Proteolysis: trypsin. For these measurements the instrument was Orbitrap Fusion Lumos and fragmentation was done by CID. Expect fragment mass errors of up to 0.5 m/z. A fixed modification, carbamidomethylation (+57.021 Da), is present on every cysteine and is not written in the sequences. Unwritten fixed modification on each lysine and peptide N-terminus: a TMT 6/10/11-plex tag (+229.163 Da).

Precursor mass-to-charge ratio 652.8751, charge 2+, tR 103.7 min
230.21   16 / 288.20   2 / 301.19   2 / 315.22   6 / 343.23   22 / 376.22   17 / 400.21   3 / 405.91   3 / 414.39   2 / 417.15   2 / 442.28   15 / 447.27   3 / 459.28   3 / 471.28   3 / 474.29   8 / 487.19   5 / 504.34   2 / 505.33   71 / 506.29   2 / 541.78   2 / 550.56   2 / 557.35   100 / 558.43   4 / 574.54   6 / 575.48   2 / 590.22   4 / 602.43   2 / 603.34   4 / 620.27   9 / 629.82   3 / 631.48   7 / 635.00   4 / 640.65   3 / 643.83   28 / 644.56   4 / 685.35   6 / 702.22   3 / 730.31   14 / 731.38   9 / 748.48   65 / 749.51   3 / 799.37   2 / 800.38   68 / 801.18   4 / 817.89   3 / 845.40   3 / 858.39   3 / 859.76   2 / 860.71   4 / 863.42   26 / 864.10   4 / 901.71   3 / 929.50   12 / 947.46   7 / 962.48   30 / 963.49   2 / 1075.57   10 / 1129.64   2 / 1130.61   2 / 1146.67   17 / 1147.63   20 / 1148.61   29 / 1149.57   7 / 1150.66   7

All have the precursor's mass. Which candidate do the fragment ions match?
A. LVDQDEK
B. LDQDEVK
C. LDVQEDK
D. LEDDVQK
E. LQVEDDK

Choose A, LVDQDEK. b and y ions matched: 12 for A, 4 for B, 8 for C, 9 for D and 5 for E.

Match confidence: very high
Annotated peaks:
ion	m/z
a1+	315.22
b1+	343.23
y1+	376.22
a2+	414.39
b2+	442.28
y2+	505.33
y2+ 13C	506.29
b3+	557.35
b3+ 13C	558.43
y3-NH3+	603.34
y3+	620.27
prec-H2O++	643.83
b4+	685.35
y4-H2O+	730.31
y4+	748.48
y4+ 13C	749.51
b5+	800.38
y5-H2O+	845.40
y5+	863.42
b6+	929.50
y6+	962.48
y6+ 13C	963.49